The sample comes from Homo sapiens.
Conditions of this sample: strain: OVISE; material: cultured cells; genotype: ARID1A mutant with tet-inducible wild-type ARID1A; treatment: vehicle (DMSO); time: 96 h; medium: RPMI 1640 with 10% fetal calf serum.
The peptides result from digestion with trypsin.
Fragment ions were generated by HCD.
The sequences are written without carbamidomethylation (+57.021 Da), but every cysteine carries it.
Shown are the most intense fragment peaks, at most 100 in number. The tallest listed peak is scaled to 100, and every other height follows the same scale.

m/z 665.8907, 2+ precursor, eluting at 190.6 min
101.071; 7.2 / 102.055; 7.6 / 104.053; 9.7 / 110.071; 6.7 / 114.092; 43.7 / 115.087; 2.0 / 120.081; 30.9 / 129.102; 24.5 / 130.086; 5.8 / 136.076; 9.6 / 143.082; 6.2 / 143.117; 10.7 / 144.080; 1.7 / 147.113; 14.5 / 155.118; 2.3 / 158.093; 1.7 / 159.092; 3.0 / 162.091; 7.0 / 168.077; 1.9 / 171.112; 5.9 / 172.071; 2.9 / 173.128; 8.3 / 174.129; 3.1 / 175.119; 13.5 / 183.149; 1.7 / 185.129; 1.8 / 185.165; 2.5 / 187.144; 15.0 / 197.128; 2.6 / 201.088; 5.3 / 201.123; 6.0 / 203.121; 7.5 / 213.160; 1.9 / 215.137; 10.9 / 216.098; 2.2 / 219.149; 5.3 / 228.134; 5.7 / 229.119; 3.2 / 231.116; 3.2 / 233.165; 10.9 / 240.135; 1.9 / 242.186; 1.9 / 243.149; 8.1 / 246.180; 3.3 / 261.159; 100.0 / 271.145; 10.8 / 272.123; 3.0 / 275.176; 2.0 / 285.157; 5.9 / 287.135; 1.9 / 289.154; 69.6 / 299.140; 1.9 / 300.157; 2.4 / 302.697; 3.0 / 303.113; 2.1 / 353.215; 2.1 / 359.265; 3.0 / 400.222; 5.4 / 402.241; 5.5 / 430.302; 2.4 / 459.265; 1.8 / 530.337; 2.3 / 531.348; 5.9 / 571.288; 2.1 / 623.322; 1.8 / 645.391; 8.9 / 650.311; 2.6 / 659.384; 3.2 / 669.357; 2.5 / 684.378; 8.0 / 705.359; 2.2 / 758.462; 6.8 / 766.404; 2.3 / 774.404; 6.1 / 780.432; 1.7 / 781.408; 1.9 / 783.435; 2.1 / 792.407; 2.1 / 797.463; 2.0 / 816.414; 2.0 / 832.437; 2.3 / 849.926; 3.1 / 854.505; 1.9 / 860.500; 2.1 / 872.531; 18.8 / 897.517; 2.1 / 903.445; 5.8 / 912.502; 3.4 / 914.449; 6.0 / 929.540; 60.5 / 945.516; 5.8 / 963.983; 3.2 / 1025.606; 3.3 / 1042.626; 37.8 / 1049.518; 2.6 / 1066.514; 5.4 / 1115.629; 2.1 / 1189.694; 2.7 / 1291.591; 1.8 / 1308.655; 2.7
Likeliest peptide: (ac)-VFIGNLNTALVK - 0.80; else (ac)-VFIGNLNTAIVK - 0.20
These differ only by I and L, which have the same mass.
Interpreted peaks (top candidate):
a2	261.159
b2	289.154
y9	929.540
a1	114.092
y10	1042.626
F immonium	120.081
y1-H2O	129.102
y8	872.531
y1	147.113
b2-H2O	271.145
int IG-CO	143.117
y6	645.391
y5	531.348
int IG	171.112
int IGN	285.157
y1-NH3	130.086
int NL	228.134
b3	402.241
y9-NH3	912.502
y10-NH3	1025.606
y2	246.180
y3	359.265
int GN	172.071
y11	1189.694
b6-NH3	669.357
int LV-CO	185.165
y4	430.302
int NT	216.098
int NTA	287.135
y8-H2O	854.505
int LV	213.160
b4	459.265
int AL	185.129